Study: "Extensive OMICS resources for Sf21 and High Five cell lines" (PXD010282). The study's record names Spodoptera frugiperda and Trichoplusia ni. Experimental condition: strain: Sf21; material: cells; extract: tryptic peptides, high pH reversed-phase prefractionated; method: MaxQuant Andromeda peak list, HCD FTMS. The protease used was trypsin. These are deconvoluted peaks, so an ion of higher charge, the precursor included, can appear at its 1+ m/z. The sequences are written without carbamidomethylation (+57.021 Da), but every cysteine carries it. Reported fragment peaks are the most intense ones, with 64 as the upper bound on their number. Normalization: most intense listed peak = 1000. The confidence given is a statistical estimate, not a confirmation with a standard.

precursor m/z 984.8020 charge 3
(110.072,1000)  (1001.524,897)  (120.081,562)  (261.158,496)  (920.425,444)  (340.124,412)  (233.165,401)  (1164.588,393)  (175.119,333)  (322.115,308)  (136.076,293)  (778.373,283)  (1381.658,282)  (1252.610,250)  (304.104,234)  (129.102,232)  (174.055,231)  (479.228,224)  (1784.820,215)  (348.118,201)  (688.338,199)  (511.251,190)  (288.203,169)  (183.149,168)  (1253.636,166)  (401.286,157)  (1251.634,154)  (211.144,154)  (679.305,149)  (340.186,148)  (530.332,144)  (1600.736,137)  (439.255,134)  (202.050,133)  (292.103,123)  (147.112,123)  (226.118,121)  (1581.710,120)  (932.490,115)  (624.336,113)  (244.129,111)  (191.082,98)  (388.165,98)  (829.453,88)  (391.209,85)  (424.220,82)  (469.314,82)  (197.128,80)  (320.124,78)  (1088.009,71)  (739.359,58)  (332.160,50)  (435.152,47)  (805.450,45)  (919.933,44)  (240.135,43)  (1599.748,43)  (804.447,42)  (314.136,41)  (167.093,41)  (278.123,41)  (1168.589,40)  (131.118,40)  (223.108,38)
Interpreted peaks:
mz,ion
110.072,imm. H
120.081,imm. F
129.102,y1-H2O
136.076,imm. Y
147.112,y1
183.149,internal PI-CO
197.128,internal VP
211.144,internal PI
244.129,y2-NH3
261.158,y2
314.136,internal PSE
322.115,b3-H2O
340.124,b3
340.186,internal PIE
391.209,internal PVGH
424.220,y3
439.255,internal PIEV
511.251,y4
624.336,y5
679.305,b6
739.359,y6
778.373,b7
919.933,b17++
1088.009,y19++
1168.589,b11
1600.736,y13
1784.820,y15
Proposed peptides:
* N(+0.98)SHPIEVPVGHPSEIDEIFDDISYNK (prob. 85%)
Chemical formula: C131H194N32O46 | Monoisotopic mass: 2951.3825 Da | Error: +0.6 ppm | Bonds covered: 12 of 25 | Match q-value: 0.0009 | Precursor neutral mass: 2951.384 Da | Order not shown by the fragments: N1-H3, P4-E6, P8-H11, P12-S13, E14-E17, I18-D20